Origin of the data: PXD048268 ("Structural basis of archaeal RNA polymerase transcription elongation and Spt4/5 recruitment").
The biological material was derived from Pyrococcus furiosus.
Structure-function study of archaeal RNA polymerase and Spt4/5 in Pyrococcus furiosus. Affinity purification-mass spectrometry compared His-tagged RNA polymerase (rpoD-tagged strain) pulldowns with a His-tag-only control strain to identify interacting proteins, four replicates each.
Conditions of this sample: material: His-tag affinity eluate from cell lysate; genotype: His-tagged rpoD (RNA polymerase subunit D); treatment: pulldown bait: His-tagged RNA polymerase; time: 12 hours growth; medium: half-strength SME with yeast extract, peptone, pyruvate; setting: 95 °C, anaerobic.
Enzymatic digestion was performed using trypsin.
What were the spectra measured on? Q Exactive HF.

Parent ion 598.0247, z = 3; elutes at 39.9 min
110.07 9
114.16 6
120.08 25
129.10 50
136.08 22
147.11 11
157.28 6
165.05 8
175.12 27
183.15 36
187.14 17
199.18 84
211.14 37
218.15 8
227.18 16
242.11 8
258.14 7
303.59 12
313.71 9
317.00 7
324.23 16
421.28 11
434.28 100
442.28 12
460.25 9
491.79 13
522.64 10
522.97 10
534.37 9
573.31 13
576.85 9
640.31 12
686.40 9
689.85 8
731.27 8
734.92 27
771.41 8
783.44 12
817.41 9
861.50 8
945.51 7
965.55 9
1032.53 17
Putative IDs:
- LLPPLIISKDEINQAK - firm
Modified residues: none; Formula: C82H142N20O24; Calculated monoisotopic mass: 1791.0506 Da; Precursor error: +0.9 ppm; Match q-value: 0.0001; From protein: Putative [LysW]-aminoadipate semialdehyde/glutamate semialdehyde transaminase (lysJ, Q8U0B4); Protein positions: 336-351; Precursor neutral mass: 1791.052 Da
Fragment annotation:
129.10 → y1-H2O
147.11 → y1
199.18 → a2
218.15 → y2
227.18 → b2
324.23 → b3
421.28 → b4
460.25 → y4
534.37 → b5
573.31 → y10++
686.40 → y12++
734.92 → y13++
783.44 → y14++
817.41 → y7
945.51 → y8
1032.53 → y9